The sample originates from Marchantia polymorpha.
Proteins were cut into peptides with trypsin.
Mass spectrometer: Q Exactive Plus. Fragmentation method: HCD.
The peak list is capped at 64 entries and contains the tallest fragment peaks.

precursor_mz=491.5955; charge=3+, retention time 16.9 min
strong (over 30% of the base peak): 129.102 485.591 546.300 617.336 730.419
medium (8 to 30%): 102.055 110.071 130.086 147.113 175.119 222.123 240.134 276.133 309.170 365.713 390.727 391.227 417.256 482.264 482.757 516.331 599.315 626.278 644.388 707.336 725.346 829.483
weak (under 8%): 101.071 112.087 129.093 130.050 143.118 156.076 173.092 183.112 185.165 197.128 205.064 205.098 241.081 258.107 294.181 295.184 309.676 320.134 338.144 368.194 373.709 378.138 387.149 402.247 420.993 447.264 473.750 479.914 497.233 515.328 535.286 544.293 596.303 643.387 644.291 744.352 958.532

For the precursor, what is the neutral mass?
1471.765 Da; that is (m/z − 1.00728) times 3.

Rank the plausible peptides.
EKQEEVLAENKR
Probability: 99%

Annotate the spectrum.
617.336 [y5]; 730.419 [y6]; 546.300 [y4]; 485.591 [parent-H2O^3]; 175.119 [y1]; 240.134 [b2-H2O]; 309.170 [y5^2]; 417.256 [y3]; 725.346 [b6-H2O]; 365.713 [y6^2]; 102.055 [a1]; 626.278 [b5-H2O]; 829.483 [y7]; 387.149 [QEE internal]; 544.293 [y9^2]; 644.291 [b5]; 112.087 [immonium R-NH3]; 958.532 [y8]; 101.071 [immonium Q]; 258.107 [QE internal]; 368.194 [b3-H2O]; 497.233 [b4-H2O]; 535.286 [y9-H2O^2]
Further peaks fit a co-eluting peptide: EAHQLINR [z=2] - 338.144 [b3]; 402.247 [y3]; 515.328 [y4]; 643.387 [y5]